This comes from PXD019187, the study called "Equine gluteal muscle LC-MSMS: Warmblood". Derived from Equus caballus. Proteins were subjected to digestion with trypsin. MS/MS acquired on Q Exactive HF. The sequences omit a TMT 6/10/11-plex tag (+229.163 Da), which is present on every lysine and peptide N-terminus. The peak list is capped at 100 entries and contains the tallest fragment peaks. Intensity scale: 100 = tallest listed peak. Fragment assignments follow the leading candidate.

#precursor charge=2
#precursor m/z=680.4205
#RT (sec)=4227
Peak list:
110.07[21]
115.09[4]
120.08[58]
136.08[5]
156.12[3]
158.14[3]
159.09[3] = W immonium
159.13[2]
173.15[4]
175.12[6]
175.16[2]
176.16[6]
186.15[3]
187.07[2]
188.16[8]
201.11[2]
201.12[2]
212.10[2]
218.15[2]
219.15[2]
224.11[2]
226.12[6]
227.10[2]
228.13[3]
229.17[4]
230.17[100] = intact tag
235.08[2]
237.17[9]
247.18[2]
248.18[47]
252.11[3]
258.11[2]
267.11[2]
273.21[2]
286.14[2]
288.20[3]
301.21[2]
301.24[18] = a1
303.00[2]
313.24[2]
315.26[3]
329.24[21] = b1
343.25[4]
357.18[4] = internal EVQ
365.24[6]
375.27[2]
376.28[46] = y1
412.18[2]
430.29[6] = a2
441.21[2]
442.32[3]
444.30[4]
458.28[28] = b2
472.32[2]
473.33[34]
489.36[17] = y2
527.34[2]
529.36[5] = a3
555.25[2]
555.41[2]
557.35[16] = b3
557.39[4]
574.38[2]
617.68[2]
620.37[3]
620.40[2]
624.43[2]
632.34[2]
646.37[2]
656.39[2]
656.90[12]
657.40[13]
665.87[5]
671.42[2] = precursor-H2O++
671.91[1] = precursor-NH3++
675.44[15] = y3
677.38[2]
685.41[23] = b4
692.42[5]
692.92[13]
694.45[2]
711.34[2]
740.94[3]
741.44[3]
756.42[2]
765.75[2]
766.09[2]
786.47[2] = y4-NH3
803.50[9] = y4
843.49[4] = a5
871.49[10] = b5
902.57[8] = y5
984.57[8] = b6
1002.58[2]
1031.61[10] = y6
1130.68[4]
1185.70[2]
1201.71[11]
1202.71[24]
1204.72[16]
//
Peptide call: VEVQWLK
How sure: almost certain
Runners-up: none close
Chemical formula: C59[13C]8H108N12[15N]2O15; Mass error: -4.6 ppm; Protein match: Titin (TTN, A0A5F5PKC5)